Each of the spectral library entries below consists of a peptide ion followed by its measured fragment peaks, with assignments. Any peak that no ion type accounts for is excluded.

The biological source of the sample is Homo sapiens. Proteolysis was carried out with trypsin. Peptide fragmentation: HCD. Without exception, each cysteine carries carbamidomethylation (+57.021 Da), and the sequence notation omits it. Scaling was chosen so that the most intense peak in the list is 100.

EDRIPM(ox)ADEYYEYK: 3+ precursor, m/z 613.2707
129.102 13 = y1-H2O
130.087 8 = y1-NH3
136.076 50 = immonium Y
147.113 16 = y1
187.072 5 = int AD
217.082 5 = a2
245.074 7 = b2
245.098 8 = int PM(ox)
265.119 6 = int EY-CO
292.165 7 = y2-H2O
293.114 14 = int EY
297.156 30 = b5-H2O²⁺
299.139 9 = int YY-CO
306.161 20 = b5²⁺
310.176 46 = y2
327.134 4 = int YY
370.674 13 = b6-H2O²⁺
379.680 9 = b6²⁺
383.166 18 = b3-H2O
401.178 31 = b3
408.140 6 = int DEY
421.209 14 = y3-H2O
431.160 18 = int PM(ox)AD
439.221 14 = y3
456.178 10 = int EYY
486.268 14 = a4
496.252 100 = b4-H2O
514.263 44 = b4
591.937 12 = parent-CH4SO³⁺
592.271 15 = parent-CH4SO³⁺ 13C
602.283 30 = y4
630.777 4 = y10-CH4SO²⁺
662.774 14 = y10²⁺
694.357 4 = b6-CH4SO
740.339 17 = b6-H2O
758.351 10 = b6
765.346 38 = y5
829.394 6 = b7
876.375 14 = y6-H2O
880.415 4 = b8-CH4SO
894.387 28 = y6
926.404 8 = b8-H2O
944.414 6 = b8
1009.418 30 = y7
1055.447 5 = b9-H2O
1062.444 5 = y8-H2O
1073.457 6 = b9
1080.452 29 = y8
Probability correct: 99%